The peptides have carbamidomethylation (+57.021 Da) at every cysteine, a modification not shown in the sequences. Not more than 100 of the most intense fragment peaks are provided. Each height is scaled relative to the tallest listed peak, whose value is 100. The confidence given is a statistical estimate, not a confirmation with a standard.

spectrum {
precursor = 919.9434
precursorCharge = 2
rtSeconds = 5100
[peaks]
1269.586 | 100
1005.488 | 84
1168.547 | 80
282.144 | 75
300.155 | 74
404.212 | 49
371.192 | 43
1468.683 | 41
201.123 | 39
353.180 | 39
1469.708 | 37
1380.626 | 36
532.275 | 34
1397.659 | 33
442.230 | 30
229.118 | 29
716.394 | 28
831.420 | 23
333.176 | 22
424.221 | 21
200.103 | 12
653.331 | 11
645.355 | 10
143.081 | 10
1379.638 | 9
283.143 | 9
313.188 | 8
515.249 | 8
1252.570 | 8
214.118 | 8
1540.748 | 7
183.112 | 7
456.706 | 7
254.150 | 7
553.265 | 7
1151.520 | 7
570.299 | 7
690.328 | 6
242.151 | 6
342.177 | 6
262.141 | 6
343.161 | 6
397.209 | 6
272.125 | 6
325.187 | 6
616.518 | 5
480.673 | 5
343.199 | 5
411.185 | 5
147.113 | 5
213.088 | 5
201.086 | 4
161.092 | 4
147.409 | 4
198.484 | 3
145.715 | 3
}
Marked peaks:
| m/z | ion |
|---|---|
| 147.113 | y1 |
| 262.141 | y2 |
| 333.176 | y3 |
| 404.212 | y4 |
| 532.275 | y5 |
| 645.355 | y6 |
| 716.394 | y7 |
| 831.420 | y8 |
| 1005.488 | y10 |
| 1168.547 | y11 |
| 1269.586 | y12 |
| 1397.659 | y13 |
| 1468.683 | y14 |
| 229.118 | b2 |
| 300.155 | b3 |
| 371.192 | b4 |
| 442.230 | b5 |
| 515.249 | y5-17 |
| 1151.520 | y11-17 |
| 1252.570 | y12-17 |
| 1379.638 | y13-18 |
| 1380.626 | y13-17 |
| 690.328 | y13-18^2 |
| 282.144 | b3-18 |
| 353.180 | b4-18 |
| 424.221 | b5-18 |
| 553.265 | b6-17 |
| 653.331 | b7-18 |
| 201.123 | a2 |
| 343.199 | a4 |
| 143.081 | internal AA |
| 200.103 | internal AQ |
| 214.118 | internal AAA |
| 242.151 | internal LQ |
| 313.188 | internal ALQ |
| 342.177 | internal AAAQ |
Rank 1: EVAAAQTYSSDALQAADK
Estimated probability: 99%
Cleavages seen: 15 of 17
Taxon: Bdellovibrio bacteriovorus
Measured neutral mass: 1837.872 Da
Residues the ladder does not order: E1-V2

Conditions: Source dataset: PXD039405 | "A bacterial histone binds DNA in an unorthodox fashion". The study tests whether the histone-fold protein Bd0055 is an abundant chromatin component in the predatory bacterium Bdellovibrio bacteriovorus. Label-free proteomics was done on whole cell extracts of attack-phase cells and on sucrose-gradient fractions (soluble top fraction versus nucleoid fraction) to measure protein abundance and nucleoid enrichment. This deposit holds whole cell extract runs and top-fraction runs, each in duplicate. Enzymatic digestion was performed using trypsin. Spectra were acquired by HCD fragmentation.